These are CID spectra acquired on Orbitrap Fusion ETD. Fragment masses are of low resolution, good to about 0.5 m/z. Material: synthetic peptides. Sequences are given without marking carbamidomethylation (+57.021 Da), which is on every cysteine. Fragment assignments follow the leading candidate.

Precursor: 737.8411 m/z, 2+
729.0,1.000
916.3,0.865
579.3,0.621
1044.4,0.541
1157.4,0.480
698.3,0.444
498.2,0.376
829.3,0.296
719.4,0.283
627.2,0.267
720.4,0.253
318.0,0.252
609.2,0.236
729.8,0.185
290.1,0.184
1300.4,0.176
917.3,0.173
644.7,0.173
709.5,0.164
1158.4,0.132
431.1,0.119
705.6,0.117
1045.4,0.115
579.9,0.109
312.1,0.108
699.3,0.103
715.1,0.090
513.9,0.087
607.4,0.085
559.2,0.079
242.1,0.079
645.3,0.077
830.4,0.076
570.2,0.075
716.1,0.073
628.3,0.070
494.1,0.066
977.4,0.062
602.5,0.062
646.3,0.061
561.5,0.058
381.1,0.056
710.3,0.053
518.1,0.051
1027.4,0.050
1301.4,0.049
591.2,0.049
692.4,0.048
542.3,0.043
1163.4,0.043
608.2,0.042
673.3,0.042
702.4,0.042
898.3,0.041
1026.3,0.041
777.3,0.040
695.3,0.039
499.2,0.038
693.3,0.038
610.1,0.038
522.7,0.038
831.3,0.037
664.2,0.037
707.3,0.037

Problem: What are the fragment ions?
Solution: 729.0 prec-H2O^2, 916.3 y7, 579.3 y9^2, 1044.4 y8, 1157.4 y9, 698.3 y5, 498.2 y3, 829.3 y6, 627.2 y4, 318.0 b2, 609.2 y4-H2O, 290.1 a2, 1300.4 b10, 917.3 y7 13C, 644.7 y10^2, 1158.4 y9 13C, 431.1 b3, 1045.4 y8 13C, 312.1 y2, 699.3 y5 13C, 513.9 y8-H2O^2, 559.2 b4, 977.4 b8, 1027.4 y8-NH3, 1301.4 b10 13C, 542.3 b4-NH3, 1163.4 b9, 898.3 y7-H2O, 1026.3 y8-H2O, 777.3 b6, 499.2 y3 13C, 522.7 y8^2

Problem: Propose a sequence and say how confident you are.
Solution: WMLQSMAEWHR (0.99)

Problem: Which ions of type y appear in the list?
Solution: y2, y3, y4, y5, y6, y7, y8, y9 and y10.

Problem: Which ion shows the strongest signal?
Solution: At m/z 729.0: prec-H2O^2, corresponding to the whole peptide after loss of water.

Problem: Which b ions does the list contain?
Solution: b2, b3, b4, b6, b8, b9 and b10.

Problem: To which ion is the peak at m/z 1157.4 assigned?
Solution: m/z 1157.4 is due to y9, that is, the last 9 residues (LQSMAEWHR), charge 1+.